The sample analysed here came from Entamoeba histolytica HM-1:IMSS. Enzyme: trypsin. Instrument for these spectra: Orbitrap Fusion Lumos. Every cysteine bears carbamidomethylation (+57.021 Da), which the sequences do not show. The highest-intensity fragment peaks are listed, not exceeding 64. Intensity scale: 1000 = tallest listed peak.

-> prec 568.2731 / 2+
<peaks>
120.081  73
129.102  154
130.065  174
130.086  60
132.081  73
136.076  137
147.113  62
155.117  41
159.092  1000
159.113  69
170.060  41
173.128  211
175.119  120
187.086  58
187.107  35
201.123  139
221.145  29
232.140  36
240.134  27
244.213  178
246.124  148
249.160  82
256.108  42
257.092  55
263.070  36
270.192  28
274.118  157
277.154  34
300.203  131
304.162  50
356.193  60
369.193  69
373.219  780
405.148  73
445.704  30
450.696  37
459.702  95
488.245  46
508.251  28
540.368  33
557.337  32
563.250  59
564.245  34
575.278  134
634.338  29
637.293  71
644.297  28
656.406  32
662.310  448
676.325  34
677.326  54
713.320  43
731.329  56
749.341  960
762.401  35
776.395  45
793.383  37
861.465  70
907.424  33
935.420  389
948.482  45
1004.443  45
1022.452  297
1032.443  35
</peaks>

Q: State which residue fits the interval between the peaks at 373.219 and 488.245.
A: The observed gap, 115.026, agrees with the residue mass of aspartate (D), 115.027.

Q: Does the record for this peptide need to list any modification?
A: Nope.

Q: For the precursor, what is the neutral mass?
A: 1134.532 Da, the result of (m/z minus 1.00728) times 2.

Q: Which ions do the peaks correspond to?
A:
y1 175.119
y3 373.219
y4 488.245
y5 575.278
y6 662.310
y7 749.341
y8 935.420
y9 1022.452
b2 201.123
y3-NH3 356.193
y6-H2O 644.297
y7-H2O 731.329
y8-NH3++ 459.702
y9-H2O 1004.443
b3-H2O 369.193
a2 173.128
int. SW-CO 246.124
int. SW-H2O 256.108
int. SW 274.118
imm(W) 159.092

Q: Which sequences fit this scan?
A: {"LSWSSSDPTR": 0.99}